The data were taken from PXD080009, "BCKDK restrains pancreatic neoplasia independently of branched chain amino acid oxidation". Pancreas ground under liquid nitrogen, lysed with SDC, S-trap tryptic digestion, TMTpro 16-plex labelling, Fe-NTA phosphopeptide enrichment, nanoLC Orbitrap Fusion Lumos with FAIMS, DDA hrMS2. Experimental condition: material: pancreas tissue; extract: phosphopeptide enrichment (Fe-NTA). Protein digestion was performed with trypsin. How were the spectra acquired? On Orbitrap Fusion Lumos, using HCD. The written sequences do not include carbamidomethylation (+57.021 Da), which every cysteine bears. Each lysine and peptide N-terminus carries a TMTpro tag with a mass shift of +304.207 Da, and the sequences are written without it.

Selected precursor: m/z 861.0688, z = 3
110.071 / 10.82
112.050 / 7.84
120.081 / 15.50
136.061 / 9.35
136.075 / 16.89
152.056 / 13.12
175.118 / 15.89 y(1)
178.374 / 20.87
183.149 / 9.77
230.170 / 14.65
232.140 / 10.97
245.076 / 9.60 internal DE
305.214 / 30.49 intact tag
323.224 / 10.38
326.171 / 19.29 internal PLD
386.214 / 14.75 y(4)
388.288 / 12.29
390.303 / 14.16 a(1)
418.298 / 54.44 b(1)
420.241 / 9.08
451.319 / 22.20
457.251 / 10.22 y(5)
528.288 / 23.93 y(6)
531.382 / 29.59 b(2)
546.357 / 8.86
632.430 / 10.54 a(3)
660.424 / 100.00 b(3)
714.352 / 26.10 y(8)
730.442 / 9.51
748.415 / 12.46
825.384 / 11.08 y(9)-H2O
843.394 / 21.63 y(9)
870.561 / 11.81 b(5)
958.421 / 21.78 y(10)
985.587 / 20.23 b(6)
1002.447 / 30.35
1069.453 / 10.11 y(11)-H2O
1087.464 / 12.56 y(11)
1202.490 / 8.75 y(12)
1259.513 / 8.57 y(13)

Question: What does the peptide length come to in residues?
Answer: Peptide length = 22 residues.

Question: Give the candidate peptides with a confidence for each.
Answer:
#1 LLEPLDLS[+79.9663]GGDEDEGEAAGGPR	0.99

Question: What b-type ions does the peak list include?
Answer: b1, b2, b3, b5 and b6.